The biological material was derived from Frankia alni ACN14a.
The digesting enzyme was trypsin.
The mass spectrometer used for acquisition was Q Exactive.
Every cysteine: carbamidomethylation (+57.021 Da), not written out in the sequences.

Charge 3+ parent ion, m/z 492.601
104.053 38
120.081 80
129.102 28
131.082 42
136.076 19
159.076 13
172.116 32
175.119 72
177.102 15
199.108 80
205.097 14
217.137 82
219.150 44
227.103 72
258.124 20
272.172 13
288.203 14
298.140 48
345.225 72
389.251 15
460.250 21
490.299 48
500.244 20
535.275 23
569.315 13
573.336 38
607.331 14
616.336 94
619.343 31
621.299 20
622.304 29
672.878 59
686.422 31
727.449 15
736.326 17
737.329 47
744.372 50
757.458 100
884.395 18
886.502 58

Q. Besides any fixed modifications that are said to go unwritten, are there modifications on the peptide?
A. Nope.

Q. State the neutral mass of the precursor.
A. 1474.781 Da, which is the difference m/z − 1.00728 multiplied by 3.

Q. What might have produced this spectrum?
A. MILRDDIETTLR (confidence 99%)

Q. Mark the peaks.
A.
* 616.336 = y10++
* 217.137 = a2
* 175.119 = y1
* 672.878 = y11++
* 744.372 = b6
* 490.299 = y4
* 104.053 = immonium M
* 619.343 = y5
* 535.275 = b9-H2O++
* 500.244 = internal LRDD
* 389.251 = y3
* 288.203 = y2
* 607.331 = y10-H2O++

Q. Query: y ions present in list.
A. y1, y2, y3, y4, y5, y10 and y11.